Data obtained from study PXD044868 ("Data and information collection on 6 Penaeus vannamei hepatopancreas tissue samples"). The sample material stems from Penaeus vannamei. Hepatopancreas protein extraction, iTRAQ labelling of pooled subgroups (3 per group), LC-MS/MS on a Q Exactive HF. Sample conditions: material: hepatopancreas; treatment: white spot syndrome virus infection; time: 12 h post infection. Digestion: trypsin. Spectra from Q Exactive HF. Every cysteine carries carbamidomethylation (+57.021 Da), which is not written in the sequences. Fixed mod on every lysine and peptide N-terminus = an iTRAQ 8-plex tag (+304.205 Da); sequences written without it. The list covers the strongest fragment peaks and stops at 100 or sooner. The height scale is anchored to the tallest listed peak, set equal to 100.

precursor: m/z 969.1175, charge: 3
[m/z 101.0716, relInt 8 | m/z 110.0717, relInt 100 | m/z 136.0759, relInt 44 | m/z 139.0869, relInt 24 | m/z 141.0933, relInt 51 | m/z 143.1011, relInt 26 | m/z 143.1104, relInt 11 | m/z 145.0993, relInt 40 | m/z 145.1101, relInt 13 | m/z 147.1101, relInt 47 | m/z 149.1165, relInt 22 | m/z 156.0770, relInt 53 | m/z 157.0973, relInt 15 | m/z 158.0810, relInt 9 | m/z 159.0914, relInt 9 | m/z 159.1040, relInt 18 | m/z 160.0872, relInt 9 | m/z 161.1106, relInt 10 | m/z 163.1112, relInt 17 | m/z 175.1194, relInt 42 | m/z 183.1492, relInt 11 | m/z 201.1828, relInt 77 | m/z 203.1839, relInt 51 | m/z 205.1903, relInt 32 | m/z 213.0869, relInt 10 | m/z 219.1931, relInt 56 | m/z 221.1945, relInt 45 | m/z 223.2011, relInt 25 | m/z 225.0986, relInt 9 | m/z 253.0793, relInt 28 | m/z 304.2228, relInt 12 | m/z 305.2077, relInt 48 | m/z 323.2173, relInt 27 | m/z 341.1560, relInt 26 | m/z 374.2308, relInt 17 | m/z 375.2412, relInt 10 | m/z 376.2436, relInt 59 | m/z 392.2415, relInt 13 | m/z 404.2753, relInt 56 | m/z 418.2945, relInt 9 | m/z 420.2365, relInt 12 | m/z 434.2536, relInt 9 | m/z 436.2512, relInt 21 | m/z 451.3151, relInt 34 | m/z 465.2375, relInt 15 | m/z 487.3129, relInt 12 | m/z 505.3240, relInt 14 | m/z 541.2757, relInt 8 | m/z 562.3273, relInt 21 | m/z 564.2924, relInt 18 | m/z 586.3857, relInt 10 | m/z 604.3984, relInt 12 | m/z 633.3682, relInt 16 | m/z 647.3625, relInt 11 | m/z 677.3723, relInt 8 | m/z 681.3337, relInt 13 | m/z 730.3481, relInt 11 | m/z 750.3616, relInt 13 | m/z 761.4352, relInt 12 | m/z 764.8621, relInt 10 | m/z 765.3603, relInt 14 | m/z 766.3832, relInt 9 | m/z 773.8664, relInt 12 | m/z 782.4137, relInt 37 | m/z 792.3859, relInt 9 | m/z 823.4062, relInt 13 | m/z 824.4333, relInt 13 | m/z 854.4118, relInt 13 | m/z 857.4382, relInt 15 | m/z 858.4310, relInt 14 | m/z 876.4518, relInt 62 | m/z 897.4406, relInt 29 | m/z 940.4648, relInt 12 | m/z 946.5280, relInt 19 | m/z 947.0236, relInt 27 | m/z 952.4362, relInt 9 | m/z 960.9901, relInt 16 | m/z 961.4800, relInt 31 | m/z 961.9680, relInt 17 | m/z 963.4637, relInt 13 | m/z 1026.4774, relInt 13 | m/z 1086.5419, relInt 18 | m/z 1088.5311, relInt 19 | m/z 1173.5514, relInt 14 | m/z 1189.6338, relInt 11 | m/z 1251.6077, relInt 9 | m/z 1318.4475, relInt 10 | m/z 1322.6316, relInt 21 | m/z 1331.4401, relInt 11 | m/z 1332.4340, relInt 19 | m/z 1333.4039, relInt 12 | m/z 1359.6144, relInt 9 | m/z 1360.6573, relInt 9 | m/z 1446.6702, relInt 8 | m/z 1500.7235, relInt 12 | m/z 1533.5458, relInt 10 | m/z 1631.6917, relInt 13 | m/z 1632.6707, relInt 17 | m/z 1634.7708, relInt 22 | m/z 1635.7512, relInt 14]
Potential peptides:
1. AWAQDPDYAHSWFEN[+0.9840]GCNK | near certain, 99%
Molecular formula: C116[13C]14H181N33[15N]2O39S
Monoisotopic mass: 2904.3387 Da
Mass error: -2.8 ppm
Matched intensity: 28%
Bonds covered: 15 of 18
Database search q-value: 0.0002
From protein: Uncharacterized protein (C7M84_010414, A0A3R7SQZ4)
Order not fixed by the main ion series: P6-D7, G16-N18
Marked peaks: 451.3151 y1; 782.4137 y4; 897.4406 y5; 1026.4774 y6; 1173.5514 y7; 1359.6144 y8; 1446.6702 y9; 376.2436 b1; 562.3273 b2; 633.3682 b3; 761.4352 b4; 876.4518 b5; 1088.5311 b7; 1251.6077 b8; 1322.6316 b9; 730.3481 b10^2; 773.8664 b11^2; 858.4310 b5-18; 764.8621 b11-18^2; 765.3603 b11-17^2; 963.4637 prec-17^3; 101.0716 immonium Q; 110.0717 immonium H; 136.0759 immonium Y; 159.0914 immonium W